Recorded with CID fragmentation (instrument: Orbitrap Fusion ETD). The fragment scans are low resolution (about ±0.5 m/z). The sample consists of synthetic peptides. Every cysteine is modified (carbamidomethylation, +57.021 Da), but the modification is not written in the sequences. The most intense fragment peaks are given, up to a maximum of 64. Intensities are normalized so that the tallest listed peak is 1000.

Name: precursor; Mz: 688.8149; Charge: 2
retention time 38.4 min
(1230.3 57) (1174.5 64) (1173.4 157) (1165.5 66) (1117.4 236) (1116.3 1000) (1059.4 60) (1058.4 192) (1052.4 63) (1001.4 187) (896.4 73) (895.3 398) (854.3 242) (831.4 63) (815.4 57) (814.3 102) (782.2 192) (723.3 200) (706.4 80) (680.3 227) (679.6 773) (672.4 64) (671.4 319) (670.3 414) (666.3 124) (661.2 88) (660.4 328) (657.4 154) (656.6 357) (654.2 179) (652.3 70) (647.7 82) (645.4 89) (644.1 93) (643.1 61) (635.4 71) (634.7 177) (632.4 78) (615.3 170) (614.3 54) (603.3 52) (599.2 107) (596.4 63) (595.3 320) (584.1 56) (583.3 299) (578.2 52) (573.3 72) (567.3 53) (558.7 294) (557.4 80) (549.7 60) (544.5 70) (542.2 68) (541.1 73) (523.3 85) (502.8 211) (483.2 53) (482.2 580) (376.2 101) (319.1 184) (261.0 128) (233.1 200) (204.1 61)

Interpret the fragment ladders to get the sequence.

With m/z 688.8149 and charge 2+, the precursor has a neutral mass of 1375.615 Da.

Starting from water plus a proton (19.018), the y series reads from the C-terminus:
y2 204.1: +185.1 = maybe A + N, or G + K/Q; order not shown
y3 319.1: +115.0 = D
y4 482.2: +163.1 = Y
y5 595.3: +113.1 = L/I
y6 723.3: +128.0 = K/Q
y7 854.3: +131.0 = M
y8 1001.4: +147.1 = perhaps F, or M(+15.99)
y9 1116.3: +114.9 = D
End of the y ladder to MH+: 260.3 = maybe E + M, or F + L/I, or L/I + M(+15.99), or P + Y; order not shown

b fragments, read from the N-terminus, starting with one proton (1.007):
b2 261.0: +260.0 = maybe E + M, or F + L/I, or L/I + M(+15.99), or P + Y; order not shown
b3 376.2: +115.2 = D
b4 523.3: +147.1 = perhaps F, or M(+15.99)
b5 654.2: +130.9 = M
b6 782.2: +128.0 = K/Q
b7 895.3: +113.1 = L/I
b8 1058.4: +163.1 = Y
b9 1173.4: +115.0 = D
b10 1230.3: +56.9 = G
Beyond the last b ion, up to the whole peptide (MH+, less water): 128.3 = K/Q

What the steps support is <gap 260.0>D<gap 147.1>M(K/Q)LYDG(K/Q); they leave the rest open. Each L may be isoleucine.

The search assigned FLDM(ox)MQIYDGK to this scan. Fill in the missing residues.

FL weighs 260.152, for the gap of 260.0.
M(ox) weighs 147.035, for the gap of 147.1.
The peptide's calculated mass is 1375.615 Da.

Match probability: 98%
Fragment matches: 204.1 = y2 | 233.1 = a2 | 261.0 = b2 | 319.1 = y3 | 376.2 = b3 | 482.2 = y4 | 483.2 = y4 13C | 523.3 = b4 | 549.7 = y9-H2O²⁺ | 558.7 = y9²⁺ | 578.2 = y5-NH3 | 595.3 = y5 | 596.4 = y5 13C | 615.3 = y10²⁺ | 654.2 = b5 | 679.6 = prec-H2O²⁺ | 706.4 = y6-NH3 | 723.3 = y6 | 782.2 = b6 | 854.3 = y7 | 895.3 = b7 | 896.4 = b7 13C | 1001.4 = y8 | 1058.4 = b8 | 1059.4 = b8 13C | 1116.3 = y9 | 1117.4 = y9 13C | 1173.4 = b9 | 1174.5 = b9 13C | 1230.3 = b10